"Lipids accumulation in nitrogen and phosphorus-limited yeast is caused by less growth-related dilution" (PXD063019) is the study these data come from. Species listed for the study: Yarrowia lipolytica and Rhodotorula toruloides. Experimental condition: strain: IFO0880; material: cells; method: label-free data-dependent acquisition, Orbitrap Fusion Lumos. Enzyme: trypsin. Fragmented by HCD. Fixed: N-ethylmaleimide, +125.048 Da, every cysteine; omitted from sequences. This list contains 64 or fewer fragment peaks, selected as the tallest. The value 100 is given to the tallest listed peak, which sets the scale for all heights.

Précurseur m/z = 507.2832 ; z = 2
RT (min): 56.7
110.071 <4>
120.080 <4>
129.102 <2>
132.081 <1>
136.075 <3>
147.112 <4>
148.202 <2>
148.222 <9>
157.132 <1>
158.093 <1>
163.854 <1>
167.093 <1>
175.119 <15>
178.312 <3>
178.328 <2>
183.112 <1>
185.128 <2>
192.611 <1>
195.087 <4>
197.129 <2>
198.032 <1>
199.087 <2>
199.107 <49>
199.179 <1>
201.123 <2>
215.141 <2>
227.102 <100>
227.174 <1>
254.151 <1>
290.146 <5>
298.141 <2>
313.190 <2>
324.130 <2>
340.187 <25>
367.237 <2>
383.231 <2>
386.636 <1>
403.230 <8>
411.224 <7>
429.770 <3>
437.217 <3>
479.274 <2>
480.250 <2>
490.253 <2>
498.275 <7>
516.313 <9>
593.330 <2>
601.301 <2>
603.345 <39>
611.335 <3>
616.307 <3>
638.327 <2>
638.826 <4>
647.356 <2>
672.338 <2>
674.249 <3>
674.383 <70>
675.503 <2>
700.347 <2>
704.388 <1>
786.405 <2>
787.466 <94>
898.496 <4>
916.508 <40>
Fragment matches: [(157.132, "internal-IA-CO"), (158.093, "y1-NH3"), (175.119, "y1"), (183.112, "internal-SL-H2O"), (185.128, "internal-IA"), (199.107, "a2"), (199.179, "internal-LI-CO"), (201.123, "internal-SL"), (227.102, "b2"), (227.174, "internal-LI"), (290.146, "y2"), (340.187, "b3"), (383.231, "a4"), (403.230, "y3"), (411.224, "b4"), (480.250, "b5-H2O"), (498.275, "precursor-H2O 2+"), (516.313, "y4"), (593.330, "b6-H2O"), (603.345, "y5"), (611.335, "b6"), (674.383, "y6"), (787.466, "y7"), (898.496, "y8-H2O"), (916.508, "y8")]
Leading candidate: PEIASLIDR
ID confidence: high, 99%
Modified residues: none
Formula: C44H76N12O15
Calculated mass: 1012.5553 Da
Mass error: -3.4 ppm